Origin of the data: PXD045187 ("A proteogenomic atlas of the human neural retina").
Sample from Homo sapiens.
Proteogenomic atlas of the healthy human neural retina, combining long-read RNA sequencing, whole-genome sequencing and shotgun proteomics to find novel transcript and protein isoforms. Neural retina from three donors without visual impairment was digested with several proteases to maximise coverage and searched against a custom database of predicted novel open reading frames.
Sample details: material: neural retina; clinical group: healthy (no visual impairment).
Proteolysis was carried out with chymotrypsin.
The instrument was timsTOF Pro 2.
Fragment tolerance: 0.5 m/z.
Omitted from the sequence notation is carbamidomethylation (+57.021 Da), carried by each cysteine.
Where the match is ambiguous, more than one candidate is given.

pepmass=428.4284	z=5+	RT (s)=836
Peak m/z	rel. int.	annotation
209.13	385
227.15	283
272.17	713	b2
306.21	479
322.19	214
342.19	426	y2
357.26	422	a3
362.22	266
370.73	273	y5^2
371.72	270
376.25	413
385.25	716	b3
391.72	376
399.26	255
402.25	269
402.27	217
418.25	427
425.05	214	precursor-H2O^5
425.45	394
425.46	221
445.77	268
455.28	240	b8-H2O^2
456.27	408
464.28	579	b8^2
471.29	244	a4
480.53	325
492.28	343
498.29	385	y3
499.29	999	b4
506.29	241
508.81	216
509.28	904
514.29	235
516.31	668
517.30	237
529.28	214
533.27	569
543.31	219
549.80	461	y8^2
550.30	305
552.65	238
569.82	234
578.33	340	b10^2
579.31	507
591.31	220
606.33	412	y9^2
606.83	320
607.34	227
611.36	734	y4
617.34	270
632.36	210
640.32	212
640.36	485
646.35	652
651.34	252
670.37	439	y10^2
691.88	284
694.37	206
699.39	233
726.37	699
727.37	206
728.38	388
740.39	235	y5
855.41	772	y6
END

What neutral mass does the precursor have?
In daltons, 2137.106, from (m/z − 1.00728) × 5.

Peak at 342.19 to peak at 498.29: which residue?
Measured gap 156.10 versus residue mass 156.10: a match to arginine (R).

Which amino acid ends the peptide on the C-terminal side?
Tryptophan, symbol W.

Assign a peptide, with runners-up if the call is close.
1. RDLNKDGKLDKDEIRHW [confident, 99%]

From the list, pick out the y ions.
y2, y3, y4, y5, y6, y8, y9 and y10.